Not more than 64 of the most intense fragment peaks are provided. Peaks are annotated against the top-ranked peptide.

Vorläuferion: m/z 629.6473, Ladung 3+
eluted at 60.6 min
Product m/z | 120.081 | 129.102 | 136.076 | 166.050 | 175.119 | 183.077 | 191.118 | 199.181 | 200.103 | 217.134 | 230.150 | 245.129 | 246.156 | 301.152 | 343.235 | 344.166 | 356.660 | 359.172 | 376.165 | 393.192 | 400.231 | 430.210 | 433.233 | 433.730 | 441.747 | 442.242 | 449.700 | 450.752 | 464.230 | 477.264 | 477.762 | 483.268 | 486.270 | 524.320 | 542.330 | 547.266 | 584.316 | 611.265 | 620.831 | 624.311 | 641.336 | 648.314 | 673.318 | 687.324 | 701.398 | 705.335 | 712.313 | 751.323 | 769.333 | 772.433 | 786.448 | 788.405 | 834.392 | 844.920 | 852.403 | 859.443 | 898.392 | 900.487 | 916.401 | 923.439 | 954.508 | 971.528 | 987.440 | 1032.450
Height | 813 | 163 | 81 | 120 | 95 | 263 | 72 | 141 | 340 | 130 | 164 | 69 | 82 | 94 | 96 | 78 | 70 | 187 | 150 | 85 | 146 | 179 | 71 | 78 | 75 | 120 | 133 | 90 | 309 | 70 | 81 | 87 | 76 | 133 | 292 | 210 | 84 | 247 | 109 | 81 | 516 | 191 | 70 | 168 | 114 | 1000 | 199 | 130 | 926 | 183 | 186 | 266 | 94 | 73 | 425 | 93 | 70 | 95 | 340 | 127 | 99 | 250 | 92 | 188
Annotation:
175.119,y(1) +R
246.156,y(2) +A
393.192,y(3) +M(ox)
464.230,y(4) +A
611.265,y(5) +M(ox)
712.313,y(6) +T
356.660,y(6)++
769.333,y(7) +G
916.401,y(8) +F
987.440,y(9) +A
200.103,b(2) +AQ
301.152,b(3) +T
542.330,b(5) +KL
786.448,b(7) +PF
900.487,b(8) +N
450.752,b(8)++
971.528,b(9) +A
486.270,b(9)++
376.165,y(3)-NH3
400.231,y(4)-CH4SO
547.266,y(5)-CH4SO
648.314,y(6)-CH4SO
705.335,y(7)-CH4SO
751.323,y(7)-H2O
852.403,y(8)-CH4SO
898.392,y(8)-H2O
449.700,y(8)-H2O++
923.439,y(9)-CH4SO
183.077,b(2)-NH3
524.320,b(5)-H2O
441.747,b(8)-H2O++
442.242,b(8)-NH3++
954.508,b(9)-NH3
477.264,b(9)-H2O++
217.134,PF-CO internal
230.150,TK internal
245.129,PF internal
343.235,TKL internal
359.172,PFN internal
430.210,PFNA internal
120.081,imm. F
477.762,b(9)-H2O++ iso1
Putative peptide: AQTKLPFNAFGTM(ox)AM(ox)AR [0.99]
PTMs: oxidation on M13 and oxidation on M15
Formula: C82H131N23O24S2
Calculated monoisotopic mass: 1885.9179 Da
Share of listed intensity explained: 75%
Bond coverage: 13 of 16
Neutral mass: 1885.920 Da

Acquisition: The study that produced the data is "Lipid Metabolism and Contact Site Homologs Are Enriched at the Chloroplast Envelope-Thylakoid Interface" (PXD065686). Species of origin: Lathyrus oleraceus. Recorded for this sample: material: chloroplast membrane fraction; extract: sucrose gradient membrane fraction, in-gel tryptic digest. Cleaved with trypsin. Note that the instrument was Orbitrap Eclipse.